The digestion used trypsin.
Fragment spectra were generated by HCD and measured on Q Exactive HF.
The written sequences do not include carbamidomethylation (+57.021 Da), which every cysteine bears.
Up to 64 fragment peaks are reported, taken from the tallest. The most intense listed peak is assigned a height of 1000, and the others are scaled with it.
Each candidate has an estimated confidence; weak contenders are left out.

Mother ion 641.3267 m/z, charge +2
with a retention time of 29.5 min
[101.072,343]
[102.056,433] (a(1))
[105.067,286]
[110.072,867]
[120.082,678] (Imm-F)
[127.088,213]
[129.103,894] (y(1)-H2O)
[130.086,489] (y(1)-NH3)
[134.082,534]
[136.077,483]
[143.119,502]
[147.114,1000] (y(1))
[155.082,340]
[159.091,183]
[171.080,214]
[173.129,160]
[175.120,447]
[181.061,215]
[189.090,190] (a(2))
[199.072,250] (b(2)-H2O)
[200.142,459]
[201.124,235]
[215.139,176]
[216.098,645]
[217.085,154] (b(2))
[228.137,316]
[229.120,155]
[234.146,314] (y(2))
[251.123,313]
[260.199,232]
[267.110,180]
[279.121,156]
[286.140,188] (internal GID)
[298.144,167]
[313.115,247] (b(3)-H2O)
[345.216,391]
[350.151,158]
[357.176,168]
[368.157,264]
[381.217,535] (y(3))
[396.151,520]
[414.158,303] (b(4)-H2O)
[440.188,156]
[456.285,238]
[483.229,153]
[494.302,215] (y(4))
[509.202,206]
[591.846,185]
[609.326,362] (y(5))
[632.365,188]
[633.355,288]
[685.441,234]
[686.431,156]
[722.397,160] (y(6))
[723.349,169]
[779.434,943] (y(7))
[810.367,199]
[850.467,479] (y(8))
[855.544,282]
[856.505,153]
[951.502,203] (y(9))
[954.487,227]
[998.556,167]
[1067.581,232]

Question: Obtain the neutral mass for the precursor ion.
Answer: It comes to 1280.639 Da, via (m/z − 1.00728) × 2.

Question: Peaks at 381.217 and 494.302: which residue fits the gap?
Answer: A difference of 113.085 is observed; it matches leucine or isoleucine (L/I), residue mass 113.084.

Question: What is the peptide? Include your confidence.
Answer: ESNTAGIDIFSK (confidence 99%)

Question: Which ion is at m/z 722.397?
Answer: The peak at m/z 722.397 belongs to y(6), i.e. the last 6 residues (IDIFSK), charge 1+.

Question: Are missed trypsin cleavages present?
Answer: There are none.

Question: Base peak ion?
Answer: Identity of m/z 147.114: y(1) - the last residue (K), charge 1+.

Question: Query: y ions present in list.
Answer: y1, y2, y3, y4, y5, y6, y7, y8 and y9.